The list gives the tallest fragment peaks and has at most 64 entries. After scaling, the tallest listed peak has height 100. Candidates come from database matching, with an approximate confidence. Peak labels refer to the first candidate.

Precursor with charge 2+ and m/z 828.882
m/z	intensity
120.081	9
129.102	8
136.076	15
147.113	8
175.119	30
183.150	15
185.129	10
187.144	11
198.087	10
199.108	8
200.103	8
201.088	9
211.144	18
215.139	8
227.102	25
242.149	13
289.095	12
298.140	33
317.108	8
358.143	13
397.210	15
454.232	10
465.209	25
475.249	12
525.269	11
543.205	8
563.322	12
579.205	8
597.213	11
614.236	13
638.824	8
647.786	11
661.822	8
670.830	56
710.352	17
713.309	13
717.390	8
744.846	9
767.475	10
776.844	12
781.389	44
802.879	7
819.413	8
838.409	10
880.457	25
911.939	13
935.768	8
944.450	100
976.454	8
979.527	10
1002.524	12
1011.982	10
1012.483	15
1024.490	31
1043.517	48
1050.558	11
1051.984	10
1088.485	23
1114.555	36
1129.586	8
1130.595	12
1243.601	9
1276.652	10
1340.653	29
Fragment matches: 175.119 y1, 563.322 y5, 710.352 y6, 781.389 y7, 944.450 y8, 1043.517 y9, 1114.555 y10, 1243.601 y11, 1340.653 y12, 670.830 y12²⁺, 317.108 b3, 543.205 b5, 614.236 b6, 713.309 b7, 717.390 y7-CH4SO, 880.457 y8-CH4SO, 979.527 y9-CH4SO, 1050.558 y10-CH4SO, 1276.652 y12-CH4SO, 661.822 y12-H2O²⁺, 597.213 b6-NH3, 187.144 internal TL-CO, 199.108 internal PE-CO, 201.088 internal EA, 215.139 internal TL, 227.102 internal PE, 298.140 internal PEA, 397.210 internal PEAV, 136.076 immonium Y
Possible peptides:
#1 DSNPEAVYAM(ox)SSTLR (confidence 99%)
Modifications: oxidation on M10
Chemical formula: C68H109N19O27S
Calculated monoisotopic mass: 1655.7461 Da
Matched intensity: 60%
Cleavages seen: 9 of 14
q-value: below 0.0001
Order not shown by the fragments: D1-N3, S11-L14

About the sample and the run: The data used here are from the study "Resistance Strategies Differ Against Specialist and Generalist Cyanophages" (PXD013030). The sample: organism: Synechococcus; treatment: cyanophage infection. Peptides were generated by digestion with trypsin. For these measurements the instrument was Q Exactive and fragmentation was done by HCD.